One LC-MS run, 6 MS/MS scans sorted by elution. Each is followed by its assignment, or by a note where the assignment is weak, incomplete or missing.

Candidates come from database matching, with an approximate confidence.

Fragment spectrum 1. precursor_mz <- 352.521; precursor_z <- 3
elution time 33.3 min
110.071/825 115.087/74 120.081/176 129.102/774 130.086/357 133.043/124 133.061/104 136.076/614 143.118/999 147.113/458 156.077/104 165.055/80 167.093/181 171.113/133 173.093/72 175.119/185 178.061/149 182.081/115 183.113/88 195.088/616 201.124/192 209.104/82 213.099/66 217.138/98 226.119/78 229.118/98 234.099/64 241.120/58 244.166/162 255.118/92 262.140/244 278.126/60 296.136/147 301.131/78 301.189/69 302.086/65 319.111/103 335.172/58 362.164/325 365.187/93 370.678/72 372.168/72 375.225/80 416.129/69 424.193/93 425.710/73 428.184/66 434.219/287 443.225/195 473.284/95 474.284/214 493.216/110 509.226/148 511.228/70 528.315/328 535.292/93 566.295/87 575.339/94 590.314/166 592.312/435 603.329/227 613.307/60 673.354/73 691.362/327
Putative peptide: GLGHTGGTIDK, probability 75%; GLGHTGGTLDK, probability 20%
Labelled peaks (first sequence): 110.071 (immonium H), 129.102 (y1-H2O), 130.086 (y1-NH3), 143.118 (a2), 147.113 (y1), 171.113 (b2), 262.140 (y2), 278.126 (GHT-H2O internal), 296.136 (GHT internal), 375.225 (y3), 434.219 (y9-H2O^2+), 443.225 (y9^2+), 590.314 (y6), 673.354 (y7-H2O), 691.362 (y7)

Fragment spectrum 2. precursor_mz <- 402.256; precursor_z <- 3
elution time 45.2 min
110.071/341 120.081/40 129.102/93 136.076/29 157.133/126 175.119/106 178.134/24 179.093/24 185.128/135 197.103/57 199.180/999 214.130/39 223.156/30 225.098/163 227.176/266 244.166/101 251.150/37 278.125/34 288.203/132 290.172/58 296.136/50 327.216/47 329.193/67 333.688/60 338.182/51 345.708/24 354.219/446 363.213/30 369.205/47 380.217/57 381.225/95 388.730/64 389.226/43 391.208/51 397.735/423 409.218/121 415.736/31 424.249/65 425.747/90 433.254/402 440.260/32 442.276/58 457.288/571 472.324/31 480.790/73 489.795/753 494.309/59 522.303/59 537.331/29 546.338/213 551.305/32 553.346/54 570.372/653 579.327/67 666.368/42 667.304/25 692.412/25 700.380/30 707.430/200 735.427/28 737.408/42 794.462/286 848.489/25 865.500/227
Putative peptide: IILASHLGRPK, probability 99%
Labelled peaks: 110.071 (immonium H), 129.102 (y1-H2O), 157.133 (LA-CO internal), 185.128 (LA internal), 197.103 (SH-CO internal), 199.180 (a2), 214.130 (GR internal), 223.156 (HL-CO internal), 225.098 (SH internal), 227.176 (b2), 244.166 (y2), 251.150 (HL internal), 278.125 (ASH-H2O internal), 296.136 (ASH internal), 327.216 (LGR internal), 338.182 (SHL internal), 345.708 (y6-NH3^2+), 354.219 (y6^2+), 388.730 (y7-H2O^2+), 389.226 (y7-NH3^2+), 397.735 (y7^2+), 409.218 (LASH internal), 424.249 (y8-H2O^2+), 433.254 (y8^2+), 440.260 (y4-NH3), 457.288 (y4), 480.790 (y9-H2O^2+), 489.795 (y9^2+), 537.331 (y10-H2O^2+), 546.338 (y10^2+), 553.346 (y5-NH3), 570.372 (y5), 707.430 (y6), 794.462 (y7), 865.500 (y8)

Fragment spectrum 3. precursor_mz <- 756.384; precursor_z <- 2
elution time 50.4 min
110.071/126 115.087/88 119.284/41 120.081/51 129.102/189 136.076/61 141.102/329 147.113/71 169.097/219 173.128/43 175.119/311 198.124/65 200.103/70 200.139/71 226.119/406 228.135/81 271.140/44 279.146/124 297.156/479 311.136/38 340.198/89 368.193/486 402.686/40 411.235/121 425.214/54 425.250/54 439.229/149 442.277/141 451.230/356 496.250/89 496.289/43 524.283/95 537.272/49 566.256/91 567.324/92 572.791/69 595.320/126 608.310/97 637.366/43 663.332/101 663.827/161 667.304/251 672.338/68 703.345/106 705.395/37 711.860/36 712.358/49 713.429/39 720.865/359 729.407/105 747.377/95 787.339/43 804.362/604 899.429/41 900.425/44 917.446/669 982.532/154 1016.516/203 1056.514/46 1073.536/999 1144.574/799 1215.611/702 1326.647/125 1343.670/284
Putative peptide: APQAAGVIHTDFER, probability 99%
Labelled peaks: 110.071 (immonium H), 120.081 (immonium F), 141.102 (a2), 169.097 (b2), 175.119 (y1), 198.124 (PQ-CO internal), 200.103 (QA internal), 226.119 (PQ internal), 228.135 (AGV internal), 271.140 (QAA internal), 279.146 (b3-H2O), 297.156 (b3), 340.198 (a4), 368.193 (b4), 411.235 (a5), 425.214 (PQAAG internal), 439.229 (b5), 451.230 (y3), 496.250 (b6), 524.283 (PQAAGV internal), 537.272 (y9^2+), 566.256 (y4), 567.324 (a7), 572.791 (y10^2+), 595.320 (b7), 608.310 (y11^2+), 663.332 (y12-H2O^2+), 663.827 (y12-NH3^2+), 667.304 (y5), 672.338 (y12^2+), 711.860 (y13-H2O^2+), 712.358 (y13-NH3^2+), 720.865 (y13^2+), 747.377 (precursor-H2O^2+), 787.339 (y6-NH3), 804.362 (y6), 899.429 (y7-H2O), 900.425 (y7-NH3), 917.446 (y7), 1016.516 (y8), 1056.514 (y9-NH3), 1073.536 (y9), 1144.574 (y10), 1215.611 (y11), 1326.647 (y12-NH3), 1343.670 (y12)

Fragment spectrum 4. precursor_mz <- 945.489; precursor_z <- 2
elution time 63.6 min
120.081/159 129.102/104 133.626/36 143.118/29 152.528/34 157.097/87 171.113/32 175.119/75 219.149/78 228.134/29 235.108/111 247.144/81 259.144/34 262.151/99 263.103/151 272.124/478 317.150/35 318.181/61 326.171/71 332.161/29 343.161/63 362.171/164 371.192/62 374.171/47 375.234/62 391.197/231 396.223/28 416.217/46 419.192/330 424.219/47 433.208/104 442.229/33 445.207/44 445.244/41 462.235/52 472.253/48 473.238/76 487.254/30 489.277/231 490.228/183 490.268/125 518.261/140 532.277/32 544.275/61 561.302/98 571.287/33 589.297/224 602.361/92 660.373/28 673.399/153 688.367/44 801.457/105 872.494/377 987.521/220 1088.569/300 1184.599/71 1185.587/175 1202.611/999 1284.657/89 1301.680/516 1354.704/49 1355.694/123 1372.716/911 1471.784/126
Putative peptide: GVDFVAVNTDAQAINLSR, probability 99%
Labelled peaks: 120.081 (immonium F), 129.102 (a2), 143.118 (VA-CO internal), 157.097 (b2), 171.113 (VA internal), 175.119 (y1), 219.149 (FV-CO internal), 228.134 (IN internal), 235.108 (DF-CO internal), 247.144 (FV internal), 262.151 (y2), 263.103 (DF internal), 272.124 (b3), 318.181 (FVA internal), 362.171 (VDF internal), 375.234 (y3), 391.197 (a4), 419.192 (b4), 433.208 (DFVA internal), 472.253 (y4-NH3), 489.277 (y4), 490.268 (a5), 518.261 (b5), 561.302 (a6), 571.287 (b6-H2O), 589.297 (b6), 602.361 (y5), 660.373 (a7), 673.399 (y6), 688.367 (b7), 801.457 (y7), 872.494 (y8), 987.521 (y9), 1088.569 (y10), 1184.599 (y11-H2O), 1185.587 (y11-NH3), 1202.611 (y11), 1284.657 (y12-NH3), 1301.680 (y12), 1354.704 (y13-H2O), 1355.694 (y13-NH3), 1372.716 (y13), 1471.784 (y14)

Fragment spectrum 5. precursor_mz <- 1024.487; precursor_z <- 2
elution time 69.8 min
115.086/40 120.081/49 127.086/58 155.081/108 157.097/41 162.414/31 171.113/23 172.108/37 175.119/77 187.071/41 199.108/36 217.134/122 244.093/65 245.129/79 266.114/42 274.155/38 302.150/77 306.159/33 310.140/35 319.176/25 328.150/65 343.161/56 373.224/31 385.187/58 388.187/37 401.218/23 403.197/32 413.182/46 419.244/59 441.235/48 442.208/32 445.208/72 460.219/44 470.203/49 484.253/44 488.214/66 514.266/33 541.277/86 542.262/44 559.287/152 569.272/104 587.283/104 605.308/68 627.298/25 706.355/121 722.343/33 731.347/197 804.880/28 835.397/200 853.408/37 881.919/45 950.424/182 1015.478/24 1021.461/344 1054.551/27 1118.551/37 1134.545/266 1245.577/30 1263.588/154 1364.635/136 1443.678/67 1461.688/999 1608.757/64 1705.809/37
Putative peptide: VGEGPFPTELADETGELMR, probability 99%
Labelled peaks: 120.081 (immonium F), 127.086 (GP-CO internal), 155.081 (GP internal), 157.097 (b2), 171.113 (PT-CO internal), 175.119 (y1), 187.071 (GE internal), 199.108 (PT internal), 217.134 (PF-CO internal), 244.093 (GEG internal), 245.129 (PF internal), 302.150 (GPF internal), 306.159 (y2), 310.140 (PTE-H2O internal), 328.150 (PTE internal), 343.161 (b4), 419.244 (y3), 441.235 (PTEL internal), 559.287 (a6), 569.272 (b6-H2O), 587.283 (b6), 605.308 (y5), 627.298 (PTELAD internal), 706.355 (y6), 722.343 (y13-H2O^2+), 731.347 (y13^2+), 804.880 (y14^2+), 835.397 (y7), 853.408 (y15^2+), 881.919 (y16^2+), 950.424 (y8), 1015.478 (precursor-H2O^2+), 1021.461 (y9), 1134.545 (y10), 1245.577 (y11-H2O), 1263.588 (y11), 1364.635 (y12), 1461.688 (y13), 1608.757 (y14), 1705.809 (y15)

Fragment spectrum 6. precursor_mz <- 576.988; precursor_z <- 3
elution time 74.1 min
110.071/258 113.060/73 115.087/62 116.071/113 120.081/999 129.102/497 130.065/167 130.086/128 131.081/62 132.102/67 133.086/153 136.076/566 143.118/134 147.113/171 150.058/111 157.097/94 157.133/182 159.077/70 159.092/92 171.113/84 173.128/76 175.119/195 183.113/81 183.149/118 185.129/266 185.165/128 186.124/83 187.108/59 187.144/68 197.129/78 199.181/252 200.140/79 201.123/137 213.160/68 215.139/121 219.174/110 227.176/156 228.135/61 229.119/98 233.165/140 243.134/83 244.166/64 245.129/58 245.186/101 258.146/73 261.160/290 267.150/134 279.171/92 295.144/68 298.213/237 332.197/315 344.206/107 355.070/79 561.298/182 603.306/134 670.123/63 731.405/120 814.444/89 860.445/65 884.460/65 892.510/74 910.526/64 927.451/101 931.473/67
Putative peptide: SAVGIGSLLAEGIGDTLR, probability 90%
Labelled peaks: 131.081 (a2), 159.077 (b2), 175.119 (y1), 186.124 (y3-H2O^2+), 258.146 (b3), 561.298 (y5), 731.405 (y7), 860.445 (y8), 931.473 (y9)

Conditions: The protease here was trypsin. MS instrument: Orbitrap Exploris 480 | fragmentation: HCD.